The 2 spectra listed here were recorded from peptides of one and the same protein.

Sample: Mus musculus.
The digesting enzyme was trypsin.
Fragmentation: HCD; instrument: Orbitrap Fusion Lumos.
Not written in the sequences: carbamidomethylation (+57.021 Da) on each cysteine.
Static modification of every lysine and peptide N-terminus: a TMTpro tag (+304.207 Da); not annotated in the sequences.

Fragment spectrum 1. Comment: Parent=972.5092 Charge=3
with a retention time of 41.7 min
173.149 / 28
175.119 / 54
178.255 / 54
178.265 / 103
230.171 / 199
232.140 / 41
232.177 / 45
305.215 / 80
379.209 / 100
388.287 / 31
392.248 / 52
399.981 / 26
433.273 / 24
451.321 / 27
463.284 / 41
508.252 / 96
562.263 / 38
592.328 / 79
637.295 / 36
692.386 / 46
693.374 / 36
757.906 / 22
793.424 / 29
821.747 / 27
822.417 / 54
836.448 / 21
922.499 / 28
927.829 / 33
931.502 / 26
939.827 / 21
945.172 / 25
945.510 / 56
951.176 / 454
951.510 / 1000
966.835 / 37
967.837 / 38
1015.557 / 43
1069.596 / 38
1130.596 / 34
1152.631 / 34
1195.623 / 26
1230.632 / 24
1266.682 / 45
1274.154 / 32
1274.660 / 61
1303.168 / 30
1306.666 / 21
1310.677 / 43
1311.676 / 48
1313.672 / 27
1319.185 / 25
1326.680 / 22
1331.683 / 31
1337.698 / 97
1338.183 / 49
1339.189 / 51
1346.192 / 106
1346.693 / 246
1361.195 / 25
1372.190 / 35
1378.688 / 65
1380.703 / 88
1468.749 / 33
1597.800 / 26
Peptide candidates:
#1 SAETEKEMANM(+15.99)KEEFGR (near certain)
Annotation: y(1)+ = 175.119, y(2)+ = 232.140, cleaved tag = 305.215, y(3)+ = 379.209, b(1)+ = 392.248, b(2)+ = 463.284, y(4)+ = 508.252, b(3)+ = 592.328, y(5)+ = 637.295, b(7)++ = 692.386, b(4)+ = 693.374, b(8)++ = 757.906, b(9)++ = 793.424, b(5)+ = 822.417, precursor-CH4SO+++ = 951.176, precursor-CH4SO+++ isotope = 951.510, precursor-NH3+++ = 966.835, y(6)+ = 1069.596, y(7)-CH4SO+ = 1152.631, b(13)-H2O++ = 1195.623, y(8)-CH4SO+ = 1266.682, y(10)-CH4SO+ = 1468.749, y(11)-CH4SO+ = 1597.800

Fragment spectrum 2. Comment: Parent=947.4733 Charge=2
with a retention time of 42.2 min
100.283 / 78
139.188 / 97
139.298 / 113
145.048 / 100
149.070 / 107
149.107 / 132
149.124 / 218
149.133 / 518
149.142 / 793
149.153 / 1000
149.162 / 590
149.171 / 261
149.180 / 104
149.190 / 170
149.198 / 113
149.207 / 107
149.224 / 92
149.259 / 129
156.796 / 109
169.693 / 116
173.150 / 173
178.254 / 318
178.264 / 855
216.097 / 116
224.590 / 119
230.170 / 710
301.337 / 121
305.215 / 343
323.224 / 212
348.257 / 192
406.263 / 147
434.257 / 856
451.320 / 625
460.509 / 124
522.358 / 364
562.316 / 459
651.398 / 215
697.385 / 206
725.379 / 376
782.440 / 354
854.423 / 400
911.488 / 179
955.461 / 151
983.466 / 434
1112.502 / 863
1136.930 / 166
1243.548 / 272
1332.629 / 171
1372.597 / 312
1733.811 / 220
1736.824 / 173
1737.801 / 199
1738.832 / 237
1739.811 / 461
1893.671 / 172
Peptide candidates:
#1 EQYEEEMEAK (near certain)
Annotation: cleaved tag = 305.215, a(1)+ = 406.263, b(1)+ = 434.257, y(1)+ = 451.320, y(2)+ = 522.358, b(2)+ = 562.316, y(3)+ = 651.398, a(3)+ = 697.385, b(3)+ = 725.379, y(4)+ = 782.440, b(4)+ = 854.423, y(5)+ = 911.488, b(5)+ = 983.466, b(6)+ = 1112.502, b(7)+ = 1243.548, y(8)+ = 1332.629, b(8)+ = 1372.597

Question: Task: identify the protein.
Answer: Myosin-6 (Myh6, Q02566).